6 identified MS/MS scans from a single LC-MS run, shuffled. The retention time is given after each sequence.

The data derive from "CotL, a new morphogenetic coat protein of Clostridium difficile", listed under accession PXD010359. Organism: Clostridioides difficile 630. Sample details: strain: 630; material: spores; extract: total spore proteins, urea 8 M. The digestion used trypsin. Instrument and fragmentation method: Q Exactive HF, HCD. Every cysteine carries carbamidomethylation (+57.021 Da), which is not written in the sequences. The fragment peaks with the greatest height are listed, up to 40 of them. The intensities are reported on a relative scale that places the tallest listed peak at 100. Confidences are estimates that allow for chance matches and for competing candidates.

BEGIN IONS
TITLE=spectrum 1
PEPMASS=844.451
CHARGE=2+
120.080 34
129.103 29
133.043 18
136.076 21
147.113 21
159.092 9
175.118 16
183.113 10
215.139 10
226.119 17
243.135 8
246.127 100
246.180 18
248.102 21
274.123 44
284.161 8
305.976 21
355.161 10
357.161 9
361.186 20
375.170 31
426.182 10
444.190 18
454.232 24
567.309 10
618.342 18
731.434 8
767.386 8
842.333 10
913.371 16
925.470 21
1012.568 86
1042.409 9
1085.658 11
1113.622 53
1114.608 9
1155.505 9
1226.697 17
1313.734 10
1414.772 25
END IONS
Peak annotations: 147.113 is y1 +K, 246.180 is y2 +V, 1012.568 is y9, 1113.622 is y10 +T, 1226.697 is y11 +L, 1313.734 is y12 +S, 1414.772 is y13 +T, 274.123 is b2 +CL, 375.170 is b3 +T, 129.103 is y1-H2O, 357.161 is b3-H2O, 444.190 is b4-H2O, 133.043 is a1, 246.127 is a2, 215.139 is internal LT, 226.119 is internal PQ, 355.161 is internal PQE, 454.232 is internal PQEV
Match: CLTSLTPQEVIAEVK, 99%
Retention time: 85.4 min

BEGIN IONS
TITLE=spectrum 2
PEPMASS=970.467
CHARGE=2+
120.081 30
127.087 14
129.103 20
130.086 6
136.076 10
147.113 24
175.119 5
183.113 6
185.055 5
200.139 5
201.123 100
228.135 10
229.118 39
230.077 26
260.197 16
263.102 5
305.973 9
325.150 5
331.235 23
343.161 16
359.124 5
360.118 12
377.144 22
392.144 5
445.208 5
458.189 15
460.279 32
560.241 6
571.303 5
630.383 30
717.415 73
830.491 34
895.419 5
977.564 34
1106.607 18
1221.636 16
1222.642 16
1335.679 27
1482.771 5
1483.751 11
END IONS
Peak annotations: 147.113 is y1 +K, 260.197 is y2 +L, 331.235 is y3 +A, 460.279 is y4 +E, 630.383 is y6 +GI, 717.415 is y7 +S, 830.491 is y8 +I, 977.564 is y9 +F, 1106.607 is y10 +E, 1221.636 is y11 +D, 1335.679 is y12 +N, 229.118 is b2 +DL, 343.161 is b3 +N, 458.189 is b4 +D, 129.103 is y1-H2O, 130.086 is y1-NH3, 325.150 is b3-H2O, 201.123 is a2, 200.139 is internal LN-CO, 228.135 is internal LN, 230.077 is internal ND, 263.102 is internal DF, 377.144 is internal NDF, 392.144 is internal DEF, 120.081 is immonium F, 1222.642 is y11 13C
Match: DLNDFNDEFISGIEALK, 99%
Retention time: 95.7 min

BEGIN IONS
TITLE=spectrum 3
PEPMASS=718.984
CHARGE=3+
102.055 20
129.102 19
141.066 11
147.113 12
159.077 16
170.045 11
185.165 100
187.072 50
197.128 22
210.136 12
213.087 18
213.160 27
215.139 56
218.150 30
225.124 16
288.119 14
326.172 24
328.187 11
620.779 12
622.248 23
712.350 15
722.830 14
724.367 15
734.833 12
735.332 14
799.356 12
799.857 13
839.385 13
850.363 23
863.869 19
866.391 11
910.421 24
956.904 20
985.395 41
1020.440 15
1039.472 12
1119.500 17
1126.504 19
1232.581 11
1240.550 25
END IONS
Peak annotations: 147.113 is y1 +K, 724.367 is y5, 839.385 is y6 +D, 910.421 is y7 +A, 1039.472 is y8 +E, 1126.504 is y9 +S, 1240.550 is y10 +N, 620.779 is y10++, 734.833 is y12++ +DI, 799.356 is y13++ +E, 863.869 is y14++ +E, 956.904 is y16++ +GE, 129.102 is y1-H2O, 225.124 is b2-H2O, 102.055 is a1, 215.139 is a2, 288.119 is internal SEA, 735.332 is y12++ 13C, 799.857 is y13++ 13C
Match: ELGEEEDINSEADEYREK, 99%
Retention time: 39.7 min

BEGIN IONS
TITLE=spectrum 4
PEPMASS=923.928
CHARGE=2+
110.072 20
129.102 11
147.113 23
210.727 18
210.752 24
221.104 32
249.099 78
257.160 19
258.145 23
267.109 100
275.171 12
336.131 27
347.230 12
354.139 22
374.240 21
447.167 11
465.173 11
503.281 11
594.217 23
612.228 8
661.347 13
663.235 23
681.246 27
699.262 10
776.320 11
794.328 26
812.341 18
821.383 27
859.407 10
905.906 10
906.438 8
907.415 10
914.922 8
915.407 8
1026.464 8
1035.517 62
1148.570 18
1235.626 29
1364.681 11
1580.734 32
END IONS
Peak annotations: 147.113 is y1 +K, 275.171 is y2 +Q, 374.240 is y3 +V, 503.281 is y4 +E, 661.347 is y6 +SA, 821.383 is y7 +C, 1035.517 is y9 +LT, 1235.626 is y11 +SI, 1364.681 is y12 +E, 1580.734 is y14 +SE, 859.407 is y15++ +H, 267.109 is b2 +EH, 354.139 is b3 +S, 612.228 is b5 +EE, 699.262 is b6 +S, 812.341 is b7 +I, 1026.464 is b9 +LT, 129.102 is y1-H2O, 257.160 is y2-H2O, 258.145 is y2-NH3, 249.099 is b2-H2O, 336.131 is b3-H2O, 465.173 is b4-H2O, 594.217 is b5-H2O, 681.246 is b6-H2O, 794.328 is b7-H2O, 907.415 is b8-H2O, 914.922 is prec-H2O++, 915.407 is prec-NH3++, 110.072 is immonium H
Match: EHSEESILTCSAEVQK, 99%
Retention time: 39.5 min

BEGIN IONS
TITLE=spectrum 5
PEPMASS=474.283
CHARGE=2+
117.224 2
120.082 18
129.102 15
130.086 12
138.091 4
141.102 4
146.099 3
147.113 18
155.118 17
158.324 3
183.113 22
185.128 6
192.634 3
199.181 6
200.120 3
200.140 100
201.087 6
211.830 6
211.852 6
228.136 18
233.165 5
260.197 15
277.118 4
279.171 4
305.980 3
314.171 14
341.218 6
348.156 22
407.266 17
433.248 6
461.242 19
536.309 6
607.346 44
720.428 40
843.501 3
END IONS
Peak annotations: 147.113 is y1 +K, 260.197 is y2 +I, 407.266 is y3 +F, 536.309 is y4 +E, 607.346 is y5 +A, 720.428 is y6 +I, 228.136 is b2 +NL, 341.218 is b3 +I, 129.102 is y1-H2O, 130.086 is y1-NH3, 200.140 is a2, 185.128 is internal IA, 201.087 is internal AE, 277.118 is internal EF, 314.171 is internal IAE, 348.156 is internal AEF, 461.242 is internal IAEF, 120.082 is immonium F
Match: NLIAEFIK, 99%
Retention time: 79.6 min

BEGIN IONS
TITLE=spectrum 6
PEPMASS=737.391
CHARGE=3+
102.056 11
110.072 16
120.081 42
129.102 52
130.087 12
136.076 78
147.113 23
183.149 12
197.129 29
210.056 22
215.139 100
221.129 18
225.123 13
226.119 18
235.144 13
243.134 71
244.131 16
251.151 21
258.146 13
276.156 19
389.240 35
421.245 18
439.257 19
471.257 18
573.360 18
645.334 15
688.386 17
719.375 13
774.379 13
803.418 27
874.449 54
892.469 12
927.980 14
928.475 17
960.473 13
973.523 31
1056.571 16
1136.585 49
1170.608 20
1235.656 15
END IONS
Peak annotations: 147.113 is y1 +K, 276.156 is y2 +E, 389.240 is y3 +L, 573.360 is y5 +AL, 688.386 is y6 +D, 803.418 is y7 +D, 874.449 is y8 +A, 973.523 is y9 +V, 1136.585 is y10 +Y, 1235.656 is y11 +V, 927.980 is y17++, 243.134 is b2 +EL, 129.102 is y1-H2O, 130.087 is y1-NH3, 258.146 is y2-H2O, 225.123 is b2-H2O, 439.257 is b4-H2O, 1056.571 is b10-H2O, 102.056 is a1, 215.139 is a2, 244.131 is internal DK, 120.081 is immonium F, 136.076 is immonium Y, 928.475 is y17++ 13C
Match: ELITFGADKVYVADDALLEK, 99%
Retention time: 90.9 min